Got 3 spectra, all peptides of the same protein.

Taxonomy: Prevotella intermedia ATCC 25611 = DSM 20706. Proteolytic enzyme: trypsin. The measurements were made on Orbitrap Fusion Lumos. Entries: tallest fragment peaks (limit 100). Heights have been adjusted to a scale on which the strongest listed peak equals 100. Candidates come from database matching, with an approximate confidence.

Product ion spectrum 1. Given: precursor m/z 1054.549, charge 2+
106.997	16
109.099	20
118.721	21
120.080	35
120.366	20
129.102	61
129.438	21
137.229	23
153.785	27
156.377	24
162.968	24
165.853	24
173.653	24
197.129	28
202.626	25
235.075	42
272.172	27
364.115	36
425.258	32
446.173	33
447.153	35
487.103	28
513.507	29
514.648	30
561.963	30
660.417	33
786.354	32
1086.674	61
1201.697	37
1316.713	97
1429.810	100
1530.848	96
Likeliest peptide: SM[+15.9949]ETLTLDDALELFKLPR
Estimated confidence: almost certain, 99%
Fragment matches:
mz,ion
120.080,F immonium
235.075,b(2)
272.172,y(2)
364.115,b(3)
447.153,b(4)-18
660.417,y(5)
1086.674,y(9)
1201.697,y(10)
1316.713,y(11)
1429.810,y(12)
1530.848,y(13)

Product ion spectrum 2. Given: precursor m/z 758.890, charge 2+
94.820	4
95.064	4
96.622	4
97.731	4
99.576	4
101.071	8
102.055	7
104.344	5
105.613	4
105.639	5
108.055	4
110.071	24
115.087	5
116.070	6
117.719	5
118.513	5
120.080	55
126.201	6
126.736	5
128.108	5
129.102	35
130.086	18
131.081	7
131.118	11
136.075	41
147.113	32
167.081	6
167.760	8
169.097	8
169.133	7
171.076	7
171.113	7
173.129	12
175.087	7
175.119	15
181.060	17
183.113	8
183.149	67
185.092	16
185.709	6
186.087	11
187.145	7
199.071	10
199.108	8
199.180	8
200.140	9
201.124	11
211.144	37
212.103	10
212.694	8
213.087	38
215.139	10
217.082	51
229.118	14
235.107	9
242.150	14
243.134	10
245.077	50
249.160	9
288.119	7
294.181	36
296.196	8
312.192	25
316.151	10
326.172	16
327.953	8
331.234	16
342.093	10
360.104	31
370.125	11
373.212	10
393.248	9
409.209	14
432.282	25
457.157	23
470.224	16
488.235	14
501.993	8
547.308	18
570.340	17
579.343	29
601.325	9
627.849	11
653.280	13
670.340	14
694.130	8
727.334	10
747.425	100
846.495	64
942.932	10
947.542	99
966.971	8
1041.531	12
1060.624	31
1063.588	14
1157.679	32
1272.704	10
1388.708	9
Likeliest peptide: DEDPLTVSLDTAIK
Estimated confidence: almost certain, 99%
Fragment matches:
mz,ion
102.055,E immonium
129.102,y(1)-18
130.086,y(1)-17
147.113,y(1)
173.129,internal TV-28
183.113,internal TV-18
183.149,internal PL-28
185.092,internal DP-28
187.145,internal LT-28
201.124,internal TV
211.144,internal PL
213.087,internal DP
215.139,internal LT
217.082,a(2)
229.118,internal LD
245.077,b(2)
288.119,internal DTA
294.181,internal PLT-18
312.192,internal PLT
316.151,internal SLD
326.172,internal DPL
331.234,y(3)
342.093,b(3)-18
360.104,b(3)
432.282,y(4)
457.157,b(4)
547.308,y(5)
570.340,y(11)-18(2+)
579.343,y(11)(2+)
627.849,y(12)-18(2+)
653.280,b(6)-18
747.425,y(7)
846.495,y(8)
947.542,y(9)
1060.624,y(10)
1157.679,y(11)
1272.704,y(12)

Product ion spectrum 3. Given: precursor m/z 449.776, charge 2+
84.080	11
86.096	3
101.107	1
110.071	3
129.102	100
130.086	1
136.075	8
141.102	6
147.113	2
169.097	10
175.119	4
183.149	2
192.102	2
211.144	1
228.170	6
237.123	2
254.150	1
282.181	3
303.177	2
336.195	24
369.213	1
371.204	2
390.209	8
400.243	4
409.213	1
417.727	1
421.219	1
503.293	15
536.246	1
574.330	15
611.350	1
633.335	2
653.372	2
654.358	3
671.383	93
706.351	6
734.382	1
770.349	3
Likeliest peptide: VKPALSAGR
Estimated confidence: almost certain, 99%
Fragment matches:
mz,ion
84.080,K-17 immonium
86.096,L/I immonium
101.107,K immonium
141.102,internal PA-28
169.097,internal PA
175.119,y(1)
211.144,b(2)-17
228.170,b(2)
282.181,internal PAL
303.177,y(3)
336.195,y(7)(2+)
369.213,internal PALS
390.209,y(4)
400.243,y(8)(2+)
503.293,y(5)
574.330,y(6)
653.372,y(7)-18
654.358,y(7)-17
671.383,y(7)

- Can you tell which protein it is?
  DNA topoisomerase 1 (topA, A0A2D3L6X6).

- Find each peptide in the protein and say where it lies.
  VKPALSAGR (176-184), SMETLTLDDALELFKLPR (661-678), DEDPLTVSLDTAIK (711-724).

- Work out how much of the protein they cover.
  41 of 800 residues (5%).